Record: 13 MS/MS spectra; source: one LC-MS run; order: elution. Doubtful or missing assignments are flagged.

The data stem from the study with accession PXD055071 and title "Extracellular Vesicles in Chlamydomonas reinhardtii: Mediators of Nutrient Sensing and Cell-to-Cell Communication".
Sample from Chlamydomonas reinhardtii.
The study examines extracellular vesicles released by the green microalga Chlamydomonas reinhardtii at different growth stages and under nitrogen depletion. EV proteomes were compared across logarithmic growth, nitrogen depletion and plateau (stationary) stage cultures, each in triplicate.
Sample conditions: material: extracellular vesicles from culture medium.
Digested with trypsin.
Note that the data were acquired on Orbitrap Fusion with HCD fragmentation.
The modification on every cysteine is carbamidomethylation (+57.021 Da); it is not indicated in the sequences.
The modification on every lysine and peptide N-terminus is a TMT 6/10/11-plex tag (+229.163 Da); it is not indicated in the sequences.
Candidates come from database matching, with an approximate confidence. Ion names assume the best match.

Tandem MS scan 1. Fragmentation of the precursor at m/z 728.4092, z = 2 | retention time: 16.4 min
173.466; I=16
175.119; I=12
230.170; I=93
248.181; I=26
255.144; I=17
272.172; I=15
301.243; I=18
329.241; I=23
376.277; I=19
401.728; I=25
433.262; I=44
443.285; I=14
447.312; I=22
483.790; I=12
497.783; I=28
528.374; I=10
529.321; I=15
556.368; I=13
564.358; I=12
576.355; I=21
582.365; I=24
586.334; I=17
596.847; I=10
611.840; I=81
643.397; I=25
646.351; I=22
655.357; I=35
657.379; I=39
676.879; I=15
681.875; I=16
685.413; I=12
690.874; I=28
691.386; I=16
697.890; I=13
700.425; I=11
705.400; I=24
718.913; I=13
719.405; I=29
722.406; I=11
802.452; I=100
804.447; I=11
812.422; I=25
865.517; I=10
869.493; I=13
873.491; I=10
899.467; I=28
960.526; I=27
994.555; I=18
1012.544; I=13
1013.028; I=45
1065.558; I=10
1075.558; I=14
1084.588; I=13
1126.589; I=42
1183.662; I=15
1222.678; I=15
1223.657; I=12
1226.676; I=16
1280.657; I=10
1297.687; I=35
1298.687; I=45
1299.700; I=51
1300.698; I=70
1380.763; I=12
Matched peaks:
* 175.12 = y1
* 272.17 = y2
* 586.33 = y6
* 812.42 = y8
* 899.47 = y9
* 1012.54 = y10
* 1126.59 = y11
* 329.24 = b1
* 443.29 = b2
* 556.37 = b3
* 643.40 = b4
* 869.49 = b6
* 1084.59 = b9
* 1183.66 = b10
* 255.14 = y2-NH3
* 301.24 = a1
* 528.37 = a3
* 718.91 = prec-H2O(2+)
* 719.41 = prec-NH3(2+)
* 230.17 = tag ion
Best candidate: VNISPEGGTVPR picked at isotope +1
Estimated confidence: 0.90
Competing matches: none close
Protein: Uncharacterized protein (CHLRE_01g025400v5, A0A2K3E6E5)
Stretches of unproven order: P5-E6, G7-T9

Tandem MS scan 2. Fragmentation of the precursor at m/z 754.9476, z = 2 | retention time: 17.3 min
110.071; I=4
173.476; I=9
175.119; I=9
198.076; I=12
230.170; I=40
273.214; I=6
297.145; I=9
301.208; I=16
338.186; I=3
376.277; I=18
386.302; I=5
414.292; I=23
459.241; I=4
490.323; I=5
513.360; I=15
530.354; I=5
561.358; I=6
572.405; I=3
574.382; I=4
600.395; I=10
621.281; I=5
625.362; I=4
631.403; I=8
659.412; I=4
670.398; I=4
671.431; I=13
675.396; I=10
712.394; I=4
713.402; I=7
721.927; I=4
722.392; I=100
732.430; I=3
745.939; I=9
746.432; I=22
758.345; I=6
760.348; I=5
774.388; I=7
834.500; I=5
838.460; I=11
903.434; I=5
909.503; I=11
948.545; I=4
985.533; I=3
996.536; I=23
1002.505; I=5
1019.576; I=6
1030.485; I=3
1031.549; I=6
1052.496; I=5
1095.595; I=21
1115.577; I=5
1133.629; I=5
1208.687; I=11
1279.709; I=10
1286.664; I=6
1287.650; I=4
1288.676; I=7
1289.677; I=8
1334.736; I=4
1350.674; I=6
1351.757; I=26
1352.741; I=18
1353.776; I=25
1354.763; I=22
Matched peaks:
* 376.28 = y1
* 490.32 = y2
* 561.36 = y3
* 675.40 = y4
* 838.46 = y5
* 909.50 = y6
* 996.54 = y7
* 1095.60 = y8
* 1208.69 = y9
* 301.21 = b1
* 414.29 = b2
* 513.36 = b3
* 600.40 = b4
* 671.43 = b5
* 834.50 = b6
* 948.55 = b7
* 1019.58 = b8
* 1133.63 = b9
* 273.21 = a1
* 386.30 = a2
* 745.94 = prec-H2O(2+)
* 746.43 = prec-NH3(2+)
* 230.17 = tag ion
Best candidate: AIVSAYNANK
Estimated confidence: 0.99
Competing matches: none close
Protein: Flagellar associated protein (CHLRE_02g081050v5, A0A2K3E0J7)
Peptide ends: one end was not made by the enzyme
Stretches of unproven order: none

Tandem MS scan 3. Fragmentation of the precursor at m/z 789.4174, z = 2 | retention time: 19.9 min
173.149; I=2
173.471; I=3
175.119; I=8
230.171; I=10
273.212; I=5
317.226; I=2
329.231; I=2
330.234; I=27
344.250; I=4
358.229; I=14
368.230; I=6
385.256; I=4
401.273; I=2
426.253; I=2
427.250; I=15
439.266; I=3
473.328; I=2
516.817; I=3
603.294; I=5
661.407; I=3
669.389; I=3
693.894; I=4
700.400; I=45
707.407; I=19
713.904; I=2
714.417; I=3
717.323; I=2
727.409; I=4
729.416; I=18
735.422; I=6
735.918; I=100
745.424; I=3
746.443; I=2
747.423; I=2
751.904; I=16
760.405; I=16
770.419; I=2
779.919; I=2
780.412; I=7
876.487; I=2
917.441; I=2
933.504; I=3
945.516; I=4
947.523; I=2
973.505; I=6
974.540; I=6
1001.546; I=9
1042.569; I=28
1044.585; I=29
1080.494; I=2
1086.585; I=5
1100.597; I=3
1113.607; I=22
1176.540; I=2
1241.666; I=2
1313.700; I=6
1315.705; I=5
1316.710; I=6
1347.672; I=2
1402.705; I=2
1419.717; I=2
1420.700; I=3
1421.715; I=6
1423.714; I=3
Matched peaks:
* 175.12 = y1
* 747.42 = y6
* 974.54 = y8
* 603.29 = b4
* 717.32 = b5
* 917.44 = b7
* 1176.54 = b9
* 1402.71 = b11
* 729.42 = y6-H2O
* 779.92 = prec-H2O(2+)
* 780.41 = prec-NH3(2+)
* 230.17 = tag ion
Best candidate: GSNDNISCVIIR picked at isotope +1
Estimated confidence: 0.45
Competing matches: none close

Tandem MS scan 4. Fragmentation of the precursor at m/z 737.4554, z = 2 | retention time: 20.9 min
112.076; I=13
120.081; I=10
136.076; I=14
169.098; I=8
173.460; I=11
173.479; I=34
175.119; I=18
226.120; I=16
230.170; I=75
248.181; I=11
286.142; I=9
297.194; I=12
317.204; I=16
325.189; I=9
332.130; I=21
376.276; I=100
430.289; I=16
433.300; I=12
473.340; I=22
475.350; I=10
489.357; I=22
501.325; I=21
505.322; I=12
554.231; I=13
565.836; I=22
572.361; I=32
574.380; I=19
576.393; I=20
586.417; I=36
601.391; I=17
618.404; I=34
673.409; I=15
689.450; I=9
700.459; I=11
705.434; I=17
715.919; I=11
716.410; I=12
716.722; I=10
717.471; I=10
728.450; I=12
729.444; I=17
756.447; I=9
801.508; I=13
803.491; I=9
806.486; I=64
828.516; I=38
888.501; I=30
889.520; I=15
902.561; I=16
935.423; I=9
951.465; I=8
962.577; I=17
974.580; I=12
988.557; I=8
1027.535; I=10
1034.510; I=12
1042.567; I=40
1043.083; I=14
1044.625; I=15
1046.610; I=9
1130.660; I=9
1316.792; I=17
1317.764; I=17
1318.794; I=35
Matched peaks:
* 376.28 = y1
* 489.36 = y2
* 586.42 = y3
* 700.46 = y4
* 801.51 = y5
* 902.56 = y6
* 1044.63 = y8
* 317.20 = b1
* 430.29 = b2
* 501.33 = b3
* 572.36 = b4
* 673.41 = b5
* 888.50 = b7
* 756.45 = b6-H2O
* 728.45 = prec-H2O(2+)
* 325.19 = internal-NPL
* 230.17 = tag ion
Best candidate: SLAATTNPLK
Estimated confidence: 0.99
Competing matches: none close
Peptide ends: one end was not made by the enzyme
Stretches of unproven order: none

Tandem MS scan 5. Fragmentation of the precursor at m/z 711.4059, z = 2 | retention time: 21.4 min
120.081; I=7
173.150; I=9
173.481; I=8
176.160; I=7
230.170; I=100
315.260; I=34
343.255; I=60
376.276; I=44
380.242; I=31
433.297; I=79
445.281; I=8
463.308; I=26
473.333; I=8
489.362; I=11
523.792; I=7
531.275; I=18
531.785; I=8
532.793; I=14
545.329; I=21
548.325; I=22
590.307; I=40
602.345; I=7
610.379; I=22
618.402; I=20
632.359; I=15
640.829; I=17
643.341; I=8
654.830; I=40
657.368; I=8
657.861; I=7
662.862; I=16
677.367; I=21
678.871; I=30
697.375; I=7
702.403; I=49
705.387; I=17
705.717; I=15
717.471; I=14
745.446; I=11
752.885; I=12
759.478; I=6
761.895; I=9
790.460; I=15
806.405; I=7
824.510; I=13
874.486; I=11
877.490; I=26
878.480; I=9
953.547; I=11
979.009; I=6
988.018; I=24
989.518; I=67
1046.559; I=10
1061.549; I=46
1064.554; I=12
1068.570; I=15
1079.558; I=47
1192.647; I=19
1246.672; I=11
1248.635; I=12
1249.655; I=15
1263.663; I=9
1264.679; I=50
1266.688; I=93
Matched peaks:
* 376.28 = y1
* 433.30 = y2
* 548.33 = y3
* 677.37 = y4
* 877.49 = y6
* 1079.56 = y7
* 343.26 = b1
* 545.33 = b2
* 632.36 = b3
* 745.45 = b4
* 874.49 = b5
* 989.52 = b6
* 1061.55 = y7-H2O
* 531.28 = y7-H2O(2+)
* 315.26 = a1
* 702.40 = prec-H2O(2+)
* 230.17 = tag ion
Best candidate: LW[Oxidation]SLEDGK
Estimated confidence: 0.90
Competing matches: none close
Protein: Ion transport domain-containing protein (CHLRE_10g434600v5, A0A2K3DA34)
Stretches of unproven order: none

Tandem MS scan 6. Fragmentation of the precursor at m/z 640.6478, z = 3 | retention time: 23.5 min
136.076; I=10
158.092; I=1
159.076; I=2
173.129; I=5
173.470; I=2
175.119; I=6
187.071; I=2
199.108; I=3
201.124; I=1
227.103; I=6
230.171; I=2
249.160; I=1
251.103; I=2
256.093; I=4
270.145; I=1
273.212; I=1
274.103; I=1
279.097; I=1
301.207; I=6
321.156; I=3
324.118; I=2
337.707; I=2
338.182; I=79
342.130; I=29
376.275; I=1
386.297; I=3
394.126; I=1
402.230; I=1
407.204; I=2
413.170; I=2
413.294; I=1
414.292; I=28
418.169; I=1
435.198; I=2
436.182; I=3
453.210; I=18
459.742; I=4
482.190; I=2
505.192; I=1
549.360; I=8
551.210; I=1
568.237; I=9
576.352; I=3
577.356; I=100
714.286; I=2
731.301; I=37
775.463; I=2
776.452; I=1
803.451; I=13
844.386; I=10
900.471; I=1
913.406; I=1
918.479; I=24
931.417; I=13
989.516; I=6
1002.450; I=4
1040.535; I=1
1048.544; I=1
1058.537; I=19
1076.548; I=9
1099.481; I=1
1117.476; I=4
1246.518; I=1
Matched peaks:
* 175.12 = y1
* 338.18 = y2
* 453.21 = y3
* 568.24 = y4
* 731.30 = y5
* 844.39 = y6
* 931.42 = y7
* 1002.45 = y8
* 1117.48 = y9
* 1246.52 = y10
* 301.21 = b1
* 414.29 = b2
* 577.36 = b3
* 803.45 = b5
* 918.48 = b6
* 989.52 = b7
* 1076.55 = b8
* 158.09 = y1-NH3
* 321.16 = y2-NH3
* 435.20 = y3-H2O
* 436.18 = y3-NH3
* 551.21 = y4-NH3
* 913.41 = y7-H2O
* 900.47 = b6-H2O
* 1058.54 = b8-H2O
* 273.21 = a1
* 386.30 = a2
* 549.36 = a3
* 159.08 = internal-AS
* 173.13 = internal-SI-CO
* 187.07 = internal-DA
* 199.11 = internal-PE-CO
* 201.12 = internal-SI
* 227.10 = internal-PE
* 251.10 = internal-YD-CO
* 256.09 = internal-DAS-H2O
* 274.10 = internal-DAS
* 279.10 = internal-YD
* 324.12 = internal-PED-H2O
* 342.13 = internal-PED
* 394.13 = internal-YDN[Deamidated]
* 413.17 = internal-PEDA
* 505.19 = internal-YPED
* 136.08 = immonium Y
* 230.17 = tag ion
Best candidate: ALYPEDASIYDN[Deamidated]YR
Estimated confidence: 0.99
Competing matches: none close
Protein: Uncharacterized protein (CHLRE_17g708750v5, A0A2K3CPG2)
Stretches of unproven order: none

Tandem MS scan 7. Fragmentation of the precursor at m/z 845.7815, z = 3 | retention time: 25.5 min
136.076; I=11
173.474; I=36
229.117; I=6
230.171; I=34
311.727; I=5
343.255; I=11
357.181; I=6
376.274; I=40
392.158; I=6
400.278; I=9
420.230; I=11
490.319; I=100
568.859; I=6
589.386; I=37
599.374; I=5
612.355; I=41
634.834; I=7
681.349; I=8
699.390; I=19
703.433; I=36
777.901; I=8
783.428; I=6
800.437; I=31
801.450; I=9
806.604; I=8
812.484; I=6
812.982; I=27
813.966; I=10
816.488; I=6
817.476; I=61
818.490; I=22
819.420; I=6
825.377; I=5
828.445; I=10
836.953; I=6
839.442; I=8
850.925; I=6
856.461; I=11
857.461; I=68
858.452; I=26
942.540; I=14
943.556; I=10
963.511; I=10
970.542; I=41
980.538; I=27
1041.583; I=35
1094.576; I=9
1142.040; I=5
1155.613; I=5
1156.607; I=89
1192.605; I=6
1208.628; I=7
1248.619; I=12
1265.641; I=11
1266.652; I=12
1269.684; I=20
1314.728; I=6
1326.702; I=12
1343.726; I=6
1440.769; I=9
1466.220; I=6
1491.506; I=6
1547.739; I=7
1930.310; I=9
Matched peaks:
* 376.27 = y1
* 490.32 = y2
* 589.39 = y3
* 703.43 = y4
* 817.48 = y5
* 980.54 = y6
* 1094.58 = y7
* 1208.63 = y8
* 1265.64 = y9
* 839.44 = y13(2+)
* 343.26 = b1
* 400.28 = b2
* 612.36 = b4
* 699.39 = b5
* 800.44 = b6
* 857.46 = b7
* 970.54 = b8
* 1041.58 = b9
* 1156.61 = b10
* 1269.68 = b11
* 1326.70 = b12
* 1440.77 = b13
* 963.51 = y6-NH3
* 1248.62 = y9-NH3
* 681.35 = y10-NH3(2+)
* 229.12 = internal-DL
* 392.16 = internal-NNY
* 136.08 = immonium Y
* 230.17 = tag ion
* 1266.65 = y9 M+1
Best candidate: LGPN[Deamidated]STGIADLGNNYNNVNK picked at isotope +1
Estimated confidence: 0.90
Competing matches: none close
Stretches of unproven order: P3-N4

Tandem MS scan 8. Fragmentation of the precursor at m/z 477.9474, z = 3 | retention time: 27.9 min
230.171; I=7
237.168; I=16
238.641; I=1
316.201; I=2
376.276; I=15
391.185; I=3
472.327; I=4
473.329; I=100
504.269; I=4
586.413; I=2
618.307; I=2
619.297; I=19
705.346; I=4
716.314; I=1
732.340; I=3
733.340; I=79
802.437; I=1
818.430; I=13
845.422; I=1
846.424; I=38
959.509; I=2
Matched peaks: none made
Best candidate: no reliable match

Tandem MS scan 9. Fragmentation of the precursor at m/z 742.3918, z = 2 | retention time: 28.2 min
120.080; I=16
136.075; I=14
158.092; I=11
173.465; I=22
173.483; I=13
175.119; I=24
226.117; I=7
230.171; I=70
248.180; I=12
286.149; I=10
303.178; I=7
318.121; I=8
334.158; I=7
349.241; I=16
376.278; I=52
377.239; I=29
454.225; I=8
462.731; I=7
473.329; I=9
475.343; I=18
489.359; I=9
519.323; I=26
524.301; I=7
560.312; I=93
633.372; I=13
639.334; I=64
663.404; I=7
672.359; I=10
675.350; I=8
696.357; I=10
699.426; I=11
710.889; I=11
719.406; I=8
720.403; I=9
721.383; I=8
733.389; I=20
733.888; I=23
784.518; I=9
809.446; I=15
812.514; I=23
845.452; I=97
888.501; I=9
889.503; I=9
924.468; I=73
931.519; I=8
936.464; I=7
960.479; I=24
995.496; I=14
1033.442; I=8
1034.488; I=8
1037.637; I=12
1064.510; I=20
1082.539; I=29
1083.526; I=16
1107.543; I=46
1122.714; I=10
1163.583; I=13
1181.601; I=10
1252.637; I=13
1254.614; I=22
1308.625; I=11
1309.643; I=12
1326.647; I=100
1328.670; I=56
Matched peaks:
* 175.12 = y1
* 303.18 = y3
* 560.31 = y6
* 675.35 = y7
* 845.45 = y9
* 960.48 = y10
* 1107.54 = y11
* 377.24 = b1
* 524.30 = b2
* 639.33 = b3
* 696.36 = b4
* 809.45 = b5
* 924.47 = b6
* 995.50 = b7
* 1082.54 = b8
* 1181.60 = b9
* 1252.64 = b10
* 1309.64 = b11
* 158.09 = y1-NH3
* 286.15 = y3-NH3
* 1064.51 = b8-H2O
* 1163.58 = b9-H2O
* 349.24 = a1
* 733.39 = prec-H2O(2+)
* 733.89 = prec-NH3(2+)
* 120.08 = immonium F
* 230.17 = tag ion
Best candidate: FFDGLN[Deamidated]ASVAGR
Estimated confidence: 0.99
Competing matches: none close
Stretches of unproven order: none

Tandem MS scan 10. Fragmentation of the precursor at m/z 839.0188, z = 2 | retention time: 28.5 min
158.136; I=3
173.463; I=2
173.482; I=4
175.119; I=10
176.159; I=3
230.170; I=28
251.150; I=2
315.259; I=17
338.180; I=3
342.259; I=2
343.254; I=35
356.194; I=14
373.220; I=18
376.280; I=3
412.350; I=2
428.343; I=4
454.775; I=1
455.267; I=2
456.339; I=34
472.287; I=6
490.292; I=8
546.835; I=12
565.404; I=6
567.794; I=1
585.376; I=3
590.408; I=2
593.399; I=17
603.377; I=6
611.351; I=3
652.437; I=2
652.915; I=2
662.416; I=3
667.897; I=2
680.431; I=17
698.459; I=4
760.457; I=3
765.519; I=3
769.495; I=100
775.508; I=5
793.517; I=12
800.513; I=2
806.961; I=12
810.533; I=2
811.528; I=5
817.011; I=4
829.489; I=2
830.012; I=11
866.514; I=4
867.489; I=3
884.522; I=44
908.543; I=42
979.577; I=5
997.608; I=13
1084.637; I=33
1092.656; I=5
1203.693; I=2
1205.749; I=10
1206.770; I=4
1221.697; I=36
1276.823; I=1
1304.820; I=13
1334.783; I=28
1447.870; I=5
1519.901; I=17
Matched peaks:
* 175.12 = y1
* 373.22 = y3
* 472.29 = y4
* 585.38 = y5
* 698.46 = y6
* 769.50 = y7
* 884.52 = y8
* 997.61 = y9
* 1084.64 = y10
* 1221.70 = y11
* 611.35 = y11(2+)
* 1334.78 = y12
* 667.90 = y12(2+)
* 343.25 = b1
* 456.34 = b2
* 593.40 = b3
* 680.43 = b4
* 793.52 = b5
* 908.54 = b6
* 454.78 = b6(2+)
* 979.58 = b7
* 490.29 = b7(2+)
* 1092.66 = b8
* 546.84 = b8(2+)
* 1205.75 = b9
* 603.38 = b9(2+)
* 1304.82 = b10
* 652.92 = b10(2+)
* 356.19 = y3-NH3
* 455.27 = y4-NH3
* 866.51 = y8-H2O
* 867.49 = y8-NH3
* 1203.69 = y11-H2O
* 662.42 = b4-H2O
* 775.51 = b5-H2O
* 315.26 = a1
* 428.34 = a2
* 565.40 = a3
* 652.44 = a4
* 765.52 = a5
* 1276.82 = a10
* 830.01 = prec-H2O(2+)
* 251.15 = internal-LH
* 338.18 = internal-LHS
* 230.17 = tag ion
Best candidate: ILHSIN[Deamidated]ALLVPTR
Estimated confidence: 0.99
Competing matches: none close
Protein: FAS1 domain-containing protein (CHLRE_09g394200v5, A0A2K3DDA0)
Stretches of unproven order: P11-T12

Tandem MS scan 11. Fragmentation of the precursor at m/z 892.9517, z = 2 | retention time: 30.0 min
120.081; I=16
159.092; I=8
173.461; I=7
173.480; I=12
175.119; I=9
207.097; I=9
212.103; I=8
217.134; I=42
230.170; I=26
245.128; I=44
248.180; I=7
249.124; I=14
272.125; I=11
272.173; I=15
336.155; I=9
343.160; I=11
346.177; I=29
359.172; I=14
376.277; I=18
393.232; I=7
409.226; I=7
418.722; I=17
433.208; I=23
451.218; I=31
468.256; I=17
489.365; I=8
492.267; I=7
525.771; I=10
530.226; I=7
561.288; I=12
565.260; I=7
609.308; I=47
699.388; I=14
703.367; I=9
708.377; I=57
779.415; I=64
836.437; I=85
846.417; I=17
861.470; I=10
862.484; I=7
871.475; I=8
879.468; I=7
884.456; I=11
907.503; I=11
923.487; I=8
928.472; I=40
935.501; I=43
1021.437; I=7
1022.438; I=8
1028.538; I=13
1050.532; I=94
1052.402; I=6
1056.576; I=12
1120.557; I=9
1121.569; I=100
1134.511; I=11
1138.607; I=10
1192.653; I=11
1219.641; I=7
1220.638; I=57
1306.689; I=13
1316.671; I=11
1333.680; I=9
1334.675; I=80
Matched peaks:
* 207.10 = y2
* 451.22 = y4
* 565.26 = y5
* 393.23 = b1
* 609.31 = b3
* 708.38 = b4
* 779.42 = b5
* 836.44 = b6
* 935.50 = b7
* 1050.53 = b8
* 1121.57 = b9
* 1220.64 = b10
* 1334.68 = b11
* 336.16 = y3-H2O
* 433.21 = y4-H2O
* 1316.67 = b11-H2O
* 907.50 = a7
* 1306.69 = a11
* 212.10 = internal-NP
* 217.13 = internal-PF-CO
* 245.13 = internal-PF
* 249.12 = internal-FT
* 272.13 = internal-GVD
* 343.16 = internal-DVAG
* 346.18 = internal-PFT
* 359.17 = internal-NPF
* 120.08 = immonium F
* 230.17 = tag ion
Best candidate: YTDVAGVDAVNPFTS
Estimated confidence: 0.99
Competing matches: none close
Peptide ends: one end was not made by the enzyme
Stretches of unproven order: T2-D3, P12-F13, T14-S15

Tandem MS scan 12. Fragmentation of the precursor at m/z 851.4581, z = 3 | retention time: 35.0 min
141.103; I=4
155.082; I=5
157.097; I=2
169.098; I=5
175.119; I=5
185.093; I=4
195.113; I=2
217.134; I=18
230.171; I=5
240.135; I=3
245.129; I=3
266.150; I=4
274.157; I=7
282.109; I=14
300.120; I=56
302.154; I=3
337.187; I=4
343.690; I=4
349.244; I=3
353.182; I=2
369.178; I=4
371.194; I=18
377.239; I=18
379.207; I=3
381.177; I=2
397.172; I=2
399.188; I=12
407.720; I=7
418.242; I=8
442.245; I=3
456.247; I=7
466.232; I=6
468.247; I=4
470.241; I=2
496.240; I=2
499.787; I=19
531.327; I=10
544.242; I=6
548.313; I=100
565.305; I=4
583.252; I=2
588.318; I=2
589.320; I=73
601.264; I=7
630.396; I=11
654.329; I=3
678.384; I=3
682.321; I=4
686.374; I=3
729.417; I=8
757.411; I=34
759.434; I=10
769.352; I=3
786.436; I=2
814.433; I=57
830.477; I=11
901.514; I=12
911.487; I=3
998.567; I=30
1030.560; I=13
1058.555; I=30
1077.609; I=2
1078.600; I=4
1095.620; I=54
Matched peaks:
* 175.12 = y1
* 418.24 = y4
* 531.33 = y5
* 630.40 = y6
* 759.43 = y7
* 830.48 = y8
* 901.51 = y9
* 998.57 = y10
* 499.79 = y10(2+)
* 1095.62 = y11
* 548.31 = y11(2+)
* 377.24 = b1
* 589.32 = b3
* 686.37 = b4
* 757.41 = b5
* 814.43 = b6
* 911.49 = b7
* 1058.56 = b8
* 1077.61 = y11-H2O
* 1078.60 = y11-NH3
* 349.24 = a1
* 729.42 = a5
* 786.44 = a6
* 1030.56 = a8
* 141.10 = internal-PA-CO
* 155.08 = internal-GP
* 157.10 = internal-PS-CO
* 169.10 = internal-PA
* 185.09 = internal-PS
* 195.11 = internal-PP
* 217.13 = internal-PF-CO
* 240.14 = internal-PAA
* 245.13 = internal-PF
* 266.15 = internal-PPA
* 282.11 = internal-PSD-H2O
* 300.12 = internal-PSD
* 337.19 = internal-PPAA
* 369.18 = internal-PAAE
* 371.19 = internal-AAEV
* 381.18 = internal-PDPA
* 399.19 = internal-PSDV
* 466.23 = internal-PPAAE
* 468.25 = internal-PAAEV
* 470.24 = internal-PAGPF
* 496.24 = internal-PSDVP
* 544.24 = internal-PFPSD
* 230.17 = tag ion
Best candidate: FPDPAGPFPSDVPPAAEVIGSVR picked at isotope +1
Estimated confidence: 0.90
Competing matches: none close
Protein: Pherophorin domain-containing protein (CHLRE_04g221450v5, A0A2K3DUA6)
Stretches of unproven order: P2-D3, P9-V12, G20-V22

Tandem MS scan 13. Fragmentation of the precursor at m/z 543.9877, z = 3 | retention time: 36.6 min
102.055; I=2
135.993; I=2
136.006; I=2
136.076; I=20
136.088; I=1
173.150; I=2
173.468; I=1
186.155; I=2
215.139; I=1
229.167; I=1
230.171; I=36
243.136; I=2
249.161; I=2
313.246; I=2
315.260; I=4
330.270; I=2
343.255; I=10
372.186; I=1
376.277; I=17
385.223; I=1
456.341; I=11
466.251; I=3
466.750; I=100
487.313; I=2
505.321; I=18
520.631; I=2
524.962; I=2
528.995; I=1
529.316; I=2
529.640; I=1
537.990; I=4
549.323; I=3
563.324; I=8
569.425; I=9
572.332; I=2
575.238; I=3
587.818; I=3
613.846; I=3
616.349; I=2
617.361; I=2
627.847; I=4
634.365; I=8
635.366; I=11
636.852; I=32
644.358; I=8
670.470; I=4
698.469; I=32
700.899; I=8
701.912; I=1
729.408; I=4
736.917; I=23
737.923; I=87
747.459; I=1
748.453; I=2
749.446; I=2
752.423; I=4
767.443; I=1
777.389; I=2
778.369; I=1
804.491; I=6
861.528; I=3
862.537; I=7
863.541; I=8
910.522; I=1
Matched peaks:
* 376.28 = y1
* 505.32 = y2
* 385.22 = y4(2+)
* 466.75 = y5(2+)
* 587.82 = y7(2+)
* 644.36 = y8(2+)
* 343.26 = b1
* 456.34 = b2
* 569.43 = b3
* 698.47 = b4
* 861.53 = b5
* 487.31 = y2-H2O
* 315.26 = a1
* 670.47 = a4
* 537.99 = prec-H2O(3+)
* 215.14 = internal-LE-CO
* 243.14 = internal-LE
* 102.06 = immonium E
* 136.08 = immonium Y
* 230.17 = tag ion
Best candidate: LLLEYLEEK with a sodium ion in place of a proton (+21.982 Da); the site is not settled
Estimated confidence: 0.90
Competing matches: none close
Protein: Glutathione S-transferase class-mu 26 kDa isozyme (P08515)